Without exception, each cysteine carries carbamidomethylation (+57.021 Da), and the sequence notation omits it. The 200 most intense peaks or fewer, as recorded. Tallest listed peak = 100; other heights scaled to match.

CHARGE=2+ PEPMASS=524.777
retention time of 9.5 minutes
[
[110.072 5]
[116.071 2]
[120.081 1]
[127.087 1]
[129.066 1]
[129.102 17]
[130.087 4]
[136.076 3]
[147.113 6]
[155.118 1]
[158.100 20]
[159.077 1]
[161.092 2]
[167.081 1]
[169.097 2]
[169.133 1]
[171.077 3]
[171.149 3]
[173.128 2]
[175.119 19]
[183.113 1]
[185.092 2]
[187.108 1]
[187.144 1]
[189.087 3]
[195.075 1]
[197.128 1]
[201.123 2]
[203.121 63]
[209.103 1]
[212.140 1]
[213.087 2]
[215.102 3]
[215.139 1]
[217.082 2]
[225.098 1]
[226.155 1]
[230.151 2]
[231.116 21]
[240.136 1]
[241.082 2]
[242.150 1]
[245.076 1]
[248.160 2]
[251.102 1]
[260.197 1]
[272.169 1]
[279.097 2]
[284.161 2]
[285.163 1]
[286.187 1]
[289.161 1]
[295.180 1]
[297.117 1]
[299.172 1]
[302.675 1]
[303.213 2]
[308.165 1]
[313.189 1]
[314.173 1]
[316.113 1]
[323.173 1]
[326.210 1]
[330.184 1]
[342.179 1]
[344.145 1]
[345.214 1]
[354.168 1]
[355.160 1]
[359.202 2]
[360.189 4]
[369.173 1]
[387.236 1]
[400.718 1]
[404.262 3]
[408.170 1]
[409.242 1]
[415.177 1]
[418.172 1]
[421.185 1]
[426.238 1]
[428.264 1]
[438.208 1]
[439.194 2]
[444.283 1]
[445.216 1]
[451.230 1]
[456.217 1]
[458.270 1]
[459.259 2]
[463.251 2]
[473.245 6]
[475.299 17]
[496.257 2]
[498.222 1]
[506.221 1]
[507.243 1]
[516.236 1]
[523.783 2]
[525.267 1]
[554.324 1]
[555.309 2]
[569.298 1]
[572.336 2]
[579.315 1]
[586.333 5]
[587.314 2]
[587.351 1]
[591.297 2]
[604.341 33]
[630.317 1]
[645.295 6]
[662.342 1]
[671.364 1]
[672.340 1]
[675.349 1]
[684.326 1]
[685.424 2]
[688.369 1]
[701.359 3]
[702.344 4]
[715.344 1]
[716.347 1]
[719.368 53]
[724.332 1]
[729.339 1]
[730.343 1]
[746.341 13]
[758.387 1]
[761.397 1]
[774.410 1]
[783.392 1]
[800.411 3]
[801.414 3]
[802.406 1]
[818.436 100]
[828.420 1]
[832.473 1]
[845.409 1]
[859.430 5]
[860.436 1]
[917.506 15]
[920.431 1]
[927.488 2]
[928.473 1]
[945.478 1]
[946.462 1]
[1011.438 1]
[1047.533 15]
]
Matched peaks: 175.119 [y1]; 303.213 [y2]; 404.262 [y3]; 475.299 [y4]; 604.341 [y5]; 302.675 [y5^2]; 719.368 [y6]; 360.189 [y6^2]; 818.436 [y7]; 917.506 [y8]; 459.259 [y8^2]; 231.116 [b2]; 330.184 [b3]; 445.216 [b4]; 645.295 [b6]; 746.341 [b7]; 286.187 [y2-NH3]; 387.236 [y3-NH3]; 458.270 [y4-NH3]; 586.333 [y5-H2O]; 587.314 [y5-NH3]; 701.359 [y6-H2O]; 702.344 [y6-NH3]; 400.718 [y7-H2O^2]; 203.121 [a2]; 187.108 [internal VD-CO]; 212.140 [internal TK-H2O]; 215.102 [internal VD]; 217.082 [internal DE-CO]; 230.151 [internal TK]; 245.076 [internal DE]; 314.173 [internal VVD]; 316.113 [internal DEA]; 344.145 [internal VDE]
Peptide call: MVVDEATKR [very strong, 99%]
Modified residues: none | Chemical formula: C43H77N13O15S | Theoretical neutral mass: 1047.5383 Da | Intensity explained: 67% | Source protein: Microtubule-associated protein futsch isoform X1 (LOC409051, A0A7M7L2Y3) | Location: 3747-3755 | Protein's organism: Apis mellifera | Precursor neutral mass: 1047.539 Da | Order taken from the database: none

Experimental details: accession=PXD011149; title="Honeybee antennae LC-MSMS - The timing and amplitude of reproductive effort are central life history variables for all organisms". The sample analysed here came from Apis mellifera. Proteins were proteolysed with trypsin. The spectra were recorded on Q Exactive.